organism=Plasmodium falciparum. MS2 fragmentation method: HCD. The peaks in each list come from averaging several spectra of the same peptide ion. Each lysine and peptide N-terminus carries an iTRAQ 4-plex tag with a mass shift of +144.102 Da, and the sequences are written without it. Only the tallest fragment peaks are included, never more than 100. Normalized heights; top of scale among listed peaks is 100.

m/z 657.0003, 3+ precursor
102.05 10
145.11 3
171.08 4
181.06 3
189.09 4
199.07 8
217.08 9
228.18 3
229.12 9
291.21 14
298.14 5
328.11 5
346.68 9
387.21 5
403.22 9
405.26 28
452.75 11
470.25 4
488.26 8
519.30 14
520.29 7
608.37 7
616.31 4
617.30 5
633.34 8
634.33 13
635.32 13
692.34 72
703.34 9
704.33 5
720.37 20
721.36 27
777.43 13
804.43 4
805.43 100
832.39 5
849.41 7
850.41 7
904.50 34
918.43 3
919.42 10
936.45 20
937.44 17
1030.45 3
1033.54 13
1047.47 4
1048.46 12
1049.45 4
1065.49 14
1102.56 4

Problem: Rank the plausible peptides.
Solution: NQTFGLVESESNNNK
Estimated confidence: 0.99

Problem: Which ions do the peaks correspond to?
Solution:
291.21  y1
405.26  y2
519.30  y3
633.34  y4
720.37  y5
849.41  y6
936.45  y7
1065.49  y8
387.21  b2
488.26  b3
635.32  b4
692.34  b5
805.43  b6
904.50  b7
1033.54  b8
616.31  y4-17
703.34  y5-17
832.39  y6-17
918.43  y7-18
919.42  y7-17
1047.47  y8-18
1048.46  y8-17
1102.56  b9-18
777.43  a6
189.09  ES-28 internal
199.07  ES-18 internal
217.08  ES internal
229.12  VE internal
102.05  Imm-E
145.11  whole tag
850.41  y6 isotope
937.44  y7 isotope
1049.45  y8-17 isotope

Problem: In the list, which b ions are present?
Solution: b2, b3, b4, b5, b6, b7 and b8.

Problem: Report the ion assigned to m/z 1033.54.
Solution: The signal at m/z 1033.54 is annotated b8: the first 8 residues (NQTFGLVE), charge 1+.